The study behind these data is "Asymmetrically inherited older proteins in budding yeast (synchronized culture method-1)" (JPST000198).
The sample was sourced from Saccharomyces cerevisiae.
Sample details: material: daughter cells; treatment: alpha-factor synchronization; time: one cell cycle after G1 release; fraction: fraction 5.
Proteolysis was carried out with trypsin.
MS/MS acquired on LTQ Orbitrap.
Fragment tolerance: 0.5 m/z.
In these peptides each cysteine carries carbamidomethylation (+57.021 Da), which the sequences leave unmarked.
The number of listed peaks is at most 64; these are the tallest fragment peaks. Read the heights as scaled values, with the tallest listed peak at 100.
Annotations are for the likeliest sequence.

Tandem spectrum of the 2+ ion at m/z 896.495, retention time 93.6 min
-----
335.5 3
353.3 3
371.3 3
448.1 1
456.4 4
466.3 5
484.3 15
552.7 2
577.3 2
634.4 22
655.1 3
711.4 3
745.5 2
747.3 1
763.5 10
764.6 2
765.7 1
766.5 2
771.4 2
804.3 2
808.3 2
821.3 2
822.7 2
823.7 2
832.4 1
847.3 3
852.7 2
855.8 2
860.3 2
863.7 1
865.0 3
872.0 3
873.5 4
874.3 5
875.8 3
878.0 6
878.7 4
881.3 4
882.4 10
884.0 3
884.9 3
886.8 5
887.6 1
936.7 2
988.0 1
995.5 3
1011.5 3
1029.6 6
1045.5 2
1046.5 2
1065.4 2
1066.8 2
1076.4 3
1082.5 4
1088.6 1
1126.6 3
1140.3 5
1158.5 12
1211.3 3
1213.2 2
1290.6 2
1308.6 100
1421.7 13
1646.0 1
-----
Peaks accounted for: y7 = 882.4, y9 +SI = 1082.5, y11 +PE = 1308.6, y12 +I = 1421.7, y12²⁺ = 711.4, y14²⁺ +SV = 804.3, b4 = 371.3, b5 +I = 484.3, y9-NH3 = 1065.4, y11-H2O = 1290.6, b5-H2O = 466.3
Proposed sequence: SPSVIPESILEPYNIK[+6.0201]
Confidence: 99%
Close rivals: n/a
Chemical formula: C76[13C]6H132N18O26; Matched intensity: 48%; Cleavages seen: 5 of 15; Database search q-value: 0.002; Protein's organism: Saccharomyces cerevisiae; Observed mass: 1790.975 Da; Order not fixed by the main ion series: S1-P2, S3-V4, P6-E7, S8-I9, L10-K16